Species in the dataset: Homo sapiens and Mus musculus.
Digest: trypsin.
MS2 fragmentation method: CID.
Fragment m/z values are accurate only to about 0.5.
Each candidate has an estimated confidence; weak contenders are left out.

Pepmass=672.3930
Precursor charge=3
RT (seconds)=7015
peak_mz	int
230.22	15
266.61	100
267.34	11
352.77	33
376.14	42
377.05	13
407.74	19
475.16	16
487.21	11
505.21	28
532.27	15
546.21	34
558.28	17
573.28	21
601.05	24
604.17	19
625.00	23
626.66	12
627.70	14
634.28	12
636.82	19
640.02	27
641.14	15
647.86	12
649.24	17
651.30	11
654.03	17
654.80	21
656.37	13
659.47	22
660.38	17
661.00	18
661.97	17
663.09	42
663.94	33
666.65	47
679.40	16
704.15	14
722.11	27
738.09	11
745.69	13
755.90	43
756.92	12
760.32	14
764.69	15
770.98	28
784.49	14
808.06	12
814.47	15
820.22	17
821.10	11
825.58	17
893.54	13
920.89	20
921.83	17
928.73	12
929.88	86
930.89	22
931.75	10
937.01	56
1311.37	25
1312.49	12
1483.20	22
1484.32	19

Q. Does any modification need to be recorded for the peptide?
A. Yes, record a TMT 6/10/11-plex tag on the N-terminus and a TMT 6/10/11-plex tag on K15.

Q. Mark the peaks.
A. y1 at 376.14, y2 at 532.27, y2++ at 266.61, y4++ at 352.77, b3 at 487.21, b4 at 558.28, b6 at 784.49, b11++ at 656.37, y12-H2O++ at 755.90, p-H2O+++ at 666.65, y1 M+1 at 377.05

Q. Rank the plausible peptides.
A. [TMT6plex]-GISALLLNQGDGDRK[TMT6plex]
Est. probability: 98%
Other contenders: none

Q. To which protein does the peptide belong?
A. Sodium/calcium exchanger 2 (SLC8A2, Q9UPR5, Homo sapiens), residues 620 to 634.